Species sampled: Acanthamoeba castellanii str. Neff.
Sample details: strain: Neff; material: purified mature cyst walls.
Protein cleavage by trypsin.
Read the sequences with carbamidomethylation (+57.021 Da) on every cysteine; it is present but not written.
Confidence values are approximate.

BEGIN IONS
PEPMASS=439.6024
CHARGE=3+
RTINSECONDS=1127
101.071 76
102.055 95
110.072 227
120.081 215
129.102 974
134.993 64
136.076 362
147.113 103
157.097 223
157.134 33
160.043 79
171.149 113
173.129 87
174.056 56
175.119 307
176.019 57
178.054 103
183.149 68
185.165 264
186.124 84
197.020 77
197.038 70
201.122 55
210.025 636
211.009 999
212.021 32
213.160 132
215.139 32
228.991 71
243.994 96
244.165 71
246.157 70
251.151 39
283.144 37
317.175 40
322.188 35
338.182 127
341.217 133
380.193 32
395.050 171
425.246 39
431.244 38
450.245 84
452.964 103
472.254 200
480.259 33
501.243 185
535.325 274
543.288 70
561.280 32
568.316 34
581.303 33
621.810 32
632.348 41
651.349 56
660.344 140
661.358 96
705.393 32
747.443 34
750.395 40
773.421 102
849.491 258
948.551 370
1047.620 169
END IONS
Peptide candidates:
#1 GVIVVGKEPPPPK: 99%
Mods: none
Molecular formula: C62H105N15O16
Precursor mass error: -0.8 ppm
Share of listed intensity explained: 30%
Backbone bonds with an ion: 8 of 12
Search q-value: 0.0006
Source protein: ATP-citrate synthase (ACA1_058740, L8GXB0)
Location: 832-844
Taxon: Acanthamoeba castellanii
Order not fixed by the main ion series: G1-V2, G6-E8
Fragment ions: {"imm. E": 102.055, "a2": 129.102, "y1": 147.113, "b2": 157.097, "y2": 244.165, "y3": 341.217, "y8²⁺": 425.246, "y5": 535.325, "y8": 849.491, "y9": 948.551, "y10": 1047.620}